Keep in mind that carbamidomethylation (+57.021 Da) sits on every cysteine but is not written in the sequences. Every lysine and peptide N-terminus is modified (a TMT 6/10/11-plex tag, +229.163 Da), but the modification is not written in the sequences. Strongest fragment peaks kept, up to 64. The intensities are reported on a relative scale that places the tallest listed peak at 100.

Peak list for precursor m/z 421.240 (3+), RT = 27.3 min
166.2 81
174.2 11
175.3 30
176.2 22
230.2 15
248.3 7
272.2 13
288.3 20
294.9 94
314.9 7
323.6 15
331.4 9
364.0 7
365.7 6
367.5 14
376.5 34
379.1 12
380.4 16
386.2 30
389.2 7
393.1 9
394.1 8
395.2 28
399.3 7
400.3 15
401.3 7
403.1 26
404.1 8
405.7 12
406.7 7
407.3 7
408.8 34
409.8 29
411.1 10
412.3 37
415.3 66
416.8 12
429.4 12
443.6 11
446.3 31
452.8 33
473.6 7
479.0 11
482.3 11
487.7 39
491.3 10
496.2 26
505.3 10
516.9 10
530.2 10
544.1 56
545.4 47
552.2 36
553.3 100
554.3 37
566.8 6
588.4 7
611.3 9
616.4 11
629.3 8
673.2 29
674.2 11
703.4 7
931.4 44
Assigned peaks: 175.3: y1 +R | 331.4: y2 +R | 166.2: y2++ | 473.6: y8++ | 545.4: b3 +SEV | 616.4: b4 +A | 703.4: b5 +S | 544.1: b8++ +IDR | 314.9: y5-H2O++ | 408.8: y7++ or b6++ | 446.3: y3 or b2 | 415.3: precursor-H2O+++
Peptide call: SEVASIDRR (secure, 99%)
Mods: only the fixed ones | Formula: C49[13C]4H93N16[15N]O18 | Calculated monoisotopic mass: 1260.6989 Da | Matched intensity: 27% | Organism: Mus musculus

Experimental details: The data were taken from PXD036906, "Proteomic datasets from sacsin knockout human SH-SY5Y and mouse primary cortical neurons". Material from Mus musculus was analysed. Digestion enzyme: trypsin. Fragmented using CID. Fragment m/z values are accurate only to about 0.5.